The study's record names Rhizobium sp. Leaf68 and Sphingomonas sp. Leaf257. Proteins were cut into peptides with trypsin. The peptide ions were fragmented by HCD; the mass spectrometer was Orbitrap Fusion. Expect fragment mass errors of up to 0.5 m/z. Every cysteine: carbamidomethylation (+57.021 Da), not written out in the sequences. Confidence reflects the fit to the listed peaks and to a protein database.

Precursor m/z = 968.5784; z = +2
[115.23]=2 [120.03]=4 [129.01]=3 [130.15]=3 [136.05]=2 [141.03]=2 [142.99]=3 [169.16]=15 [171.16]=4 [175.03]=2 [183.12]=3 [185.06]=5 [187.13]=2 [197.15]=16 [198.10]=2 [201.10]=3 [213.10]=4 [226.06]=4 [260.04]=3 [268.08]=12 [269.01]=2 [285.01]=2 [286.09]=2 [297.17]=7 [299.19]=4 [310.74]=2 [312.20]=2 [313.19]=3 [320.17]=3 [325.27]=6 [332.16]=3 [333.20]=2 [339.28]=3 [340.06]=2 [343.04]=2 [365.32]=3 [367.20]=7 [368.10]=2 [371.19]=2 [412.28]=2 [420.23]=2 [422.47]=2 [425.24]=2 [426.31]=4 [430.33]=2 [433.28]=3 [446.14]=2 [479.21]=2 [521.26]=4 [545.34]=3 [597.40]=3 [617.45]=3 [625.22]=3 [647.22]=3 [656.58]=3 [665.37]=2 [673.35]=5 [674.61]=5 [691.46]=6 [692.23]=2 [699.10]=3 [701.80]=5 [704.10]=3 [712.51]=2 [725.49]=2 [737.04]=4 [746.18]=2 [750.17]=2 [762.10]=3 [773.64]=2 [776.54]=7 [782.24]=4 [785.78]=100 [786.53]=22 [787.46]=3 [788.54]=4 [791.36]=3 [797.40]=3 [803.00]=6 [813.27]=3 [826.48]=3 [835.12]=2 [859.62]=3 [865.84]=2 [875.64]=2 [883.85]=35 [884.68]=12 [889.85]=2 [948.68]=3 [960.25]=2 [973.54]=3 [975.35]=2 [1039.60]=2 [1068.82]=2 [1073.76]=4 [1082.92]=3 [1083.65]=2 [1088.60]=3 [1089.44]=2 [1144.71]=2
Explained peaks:
y5 545.34
y7 788.54
y8 859.62
y10 1073.76
y11 1144.71
y16 2+ 785.78
y18 2+ 883.85
b2 171.16
b3 268.08
b4 367.20
b8 691.46
a4 339.28
b4 M+1 368.10
Top candidate: AVPVPAGVTATIADKVLSVK
Match probability: 0.99
Competing matches: none close
Precursor error: +0.9 ppm
Matched intensity: 38%
Cleavages seen: 9 of 19
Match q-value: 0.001
Protein: Large ribosomal subunit protein uL6 (rplF, A0A147ITQ4)
Precursor neutral mass: 1935.142 Da
Order taken from the database: A1-V2, P5-V8, T11-I12, D14-K15, V16-K20